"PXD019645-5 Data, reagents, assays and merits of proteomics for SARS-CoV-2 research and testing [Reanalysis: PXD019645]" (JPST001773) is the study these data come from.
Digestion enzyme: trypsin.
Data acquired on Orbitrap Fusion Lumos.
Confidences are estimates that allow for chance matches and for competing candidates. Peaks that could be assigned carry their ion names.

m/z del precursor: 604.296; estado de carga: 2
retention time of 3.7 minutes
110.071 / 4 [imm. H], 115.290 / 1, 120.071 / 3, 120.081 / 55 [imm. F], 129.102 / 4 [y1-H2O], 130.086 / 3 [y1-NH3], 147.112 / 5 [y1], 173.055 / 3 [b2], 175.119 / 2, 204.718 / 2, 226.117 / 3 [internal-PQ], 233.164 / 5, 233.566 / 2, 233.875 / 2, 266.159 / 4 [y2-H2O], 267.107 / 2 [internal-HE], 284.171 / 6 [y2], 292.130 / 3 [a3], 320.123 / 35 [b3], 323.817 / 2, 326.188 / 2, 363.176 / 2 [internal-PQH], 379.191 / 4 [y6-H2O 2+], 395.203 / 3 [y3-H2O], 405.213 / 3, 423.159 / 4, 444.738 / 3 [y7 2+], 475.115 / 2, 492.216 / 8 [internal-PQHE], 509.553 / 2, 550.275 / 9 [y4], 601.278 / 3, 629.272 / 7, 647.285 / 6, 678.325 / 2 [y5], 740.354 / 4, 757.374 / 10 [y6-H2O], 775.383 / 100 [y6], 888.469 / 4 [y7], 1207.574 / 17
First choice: GDFLPQHEHK
Probability correct: 99%
Elemental formula: C54H78N16O16
Monoisotopic mass: 1206.5782 Da
Backbone bonds with an ion: 7 of 9
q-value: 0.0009
Neutral mass: 1206.577 Da
Residues the ladder does not order: G1-D2, H7-E8